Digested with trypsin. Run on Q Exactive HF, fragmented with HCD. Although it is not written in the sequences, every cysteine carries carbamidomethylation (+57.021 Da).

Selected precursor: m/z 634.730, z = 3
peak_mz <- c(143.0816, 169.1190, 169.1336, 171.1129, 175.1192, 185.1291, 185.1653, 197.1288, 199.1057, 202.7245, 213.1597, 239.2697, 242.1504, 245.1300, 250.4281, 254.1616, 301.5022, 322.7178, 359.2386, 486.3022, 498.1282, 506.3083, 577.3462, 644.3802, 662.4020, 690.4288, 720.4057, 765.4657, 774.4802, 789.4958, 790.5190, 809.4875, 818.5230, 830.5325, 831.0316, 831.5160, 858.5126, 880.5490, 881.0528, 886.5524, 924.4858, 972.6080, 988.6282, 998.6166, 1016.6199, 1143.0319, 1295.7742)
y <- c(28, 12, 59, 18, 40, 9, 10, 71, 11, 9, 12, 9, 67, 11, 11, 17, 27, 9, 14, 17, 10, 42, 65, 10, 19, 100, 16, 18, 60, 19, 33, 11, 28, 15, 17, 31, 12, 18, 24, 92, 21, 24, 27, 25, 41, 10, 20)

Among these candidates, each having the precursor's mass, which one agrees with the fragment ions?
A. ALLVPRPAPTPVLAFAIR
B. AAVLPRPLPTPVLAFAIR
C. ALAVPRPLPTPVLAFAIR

B fits best. Matched ions (b and y): 10 for A, 13 for B and 11 for C.

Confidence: 99%
Peaks accounted for: y6+ = 690.4288; y8+ = 886.5524; PV internal = 197.1288; b3+ = 242.1504; y5+ = 577.3462; y14++ = 774.4802; PV-CO internal = 169.1336; y4+ = 506.3083; b10+ = 1016.6199; y1+ = 175.1192; b8+ = 818.5230; b2+ = 143.0816; a10+ = 988.6282; b10-H2O+ = 998.6166; y16++ M+1 = 881.0528; y7+ = 789.4958; PRPLPT internal = 662.4020; AV internal = 171.1129; y14-H2O++ = 765.4657; y16++ = 880.5490; PR internal = 254.1616; y3+ = 359.2386; VL internal = 213.1597; PT internal = 199.1057; VL-CO internal = 185.1653; LA internal = 185.1291